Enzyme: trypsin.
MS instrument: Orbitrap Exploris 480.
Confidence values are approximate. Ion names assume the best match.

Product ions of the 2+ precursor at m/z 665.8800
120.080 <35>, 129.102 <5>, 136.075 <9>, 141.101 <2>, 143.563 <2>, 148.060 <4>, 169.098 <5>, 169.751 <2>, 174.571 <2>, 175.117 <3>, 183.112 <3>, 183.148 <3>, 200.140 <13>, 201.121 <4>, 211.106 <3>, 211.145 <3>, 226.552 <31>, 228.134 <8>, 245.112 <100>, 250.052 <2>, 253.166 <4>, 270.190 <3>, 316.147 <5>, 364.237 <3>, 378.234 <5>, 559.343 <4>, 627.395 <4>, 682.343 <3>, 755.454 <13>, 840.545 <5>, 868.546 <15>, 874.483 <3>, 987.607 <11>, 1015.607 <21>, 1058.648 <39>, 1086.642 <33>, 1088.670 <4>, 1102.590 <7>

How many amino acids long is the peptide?
Length: 11 residues.

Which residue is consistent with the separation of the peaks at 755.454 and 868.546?
With a residue mass of 113.084, leucine or isoleucine (L/I) matches the gap of 113.092.

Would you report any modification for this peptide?
None.

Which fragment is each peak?
imm. F (120.08); internal AP-CO (141.10); y1 (148.06); internal AP (169.10); internal PI-CO (183.15); internal PI (211.15); y2 (245.11); b2-NH3 (253.17); b2 (270.19); y3 (316.15); b6++ (378.23); b5 (627.40); b6 (755.45); a7 (840.55); b7 (868.55); a8 (987.61); b8 (1015.61); a9 (1058.65); b9 (1086.64)

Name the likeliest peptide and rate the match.
  LRPIFQIFAPE - 0.99

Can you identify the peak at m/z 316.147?
m/z 316.147 is due to y3, that is, the last 3 residues (APE), charge 1+.

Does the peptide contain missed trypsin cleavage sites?
None present.

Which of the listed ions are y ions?
y1, y2 and y3.